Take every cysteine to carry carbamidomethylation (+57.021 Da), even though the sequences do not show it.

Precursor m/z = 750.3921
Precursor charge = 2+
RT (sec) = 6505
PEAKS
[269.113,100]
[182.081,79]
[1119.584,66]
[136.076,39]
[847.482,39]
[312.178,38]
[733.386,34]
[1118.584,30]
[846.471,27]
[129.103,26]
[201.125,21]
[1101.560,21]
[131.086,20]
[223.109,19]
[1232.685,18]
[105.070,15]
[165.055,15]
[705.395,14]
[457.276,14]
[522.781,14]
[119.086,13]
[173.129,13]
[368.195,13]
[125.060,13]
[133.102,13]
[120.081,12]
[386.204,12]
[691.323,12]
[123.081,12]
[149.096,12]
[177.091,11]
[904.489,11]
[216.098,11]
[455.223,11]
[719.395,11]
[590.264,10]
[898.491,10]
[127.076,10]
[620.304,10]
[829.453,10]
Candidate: KFNTEIIGTGGLSY - 0.90
Modifications: none
Mass error: +1.9 ppm
Matched intensity: 48%
From protein: Small ribosomal subunit protein bS1m (MRP51, Q02950)
Measured neutral mass: 1498.770 Da
Residues the ladder does not order: K1-E5, G8-G11
Identified fragments:
269.11	y2
182.08	y1
136.08	Imm-Y
733.39	b6
1118.58	b11
846.47	b7
201.13	internal LS
1101.56	b11-NH3
705.40	a6
173.13	internal LS-CO
120.08	Imm-F
216.10	internal NT
620.30	b5
829.45	b7-NH3

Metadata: This sample is of Saccharomyces cerevisiae origin. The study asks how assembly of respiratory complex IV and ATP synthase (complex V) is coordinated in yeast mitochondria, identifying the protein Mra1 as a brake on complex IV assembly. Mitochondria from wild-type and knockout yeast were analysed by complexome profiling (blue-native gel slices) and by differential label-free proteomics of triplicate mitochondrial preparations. Peptides were produced with trypsin as the protease. Note that the instrument was Orbitrap Exploris 480.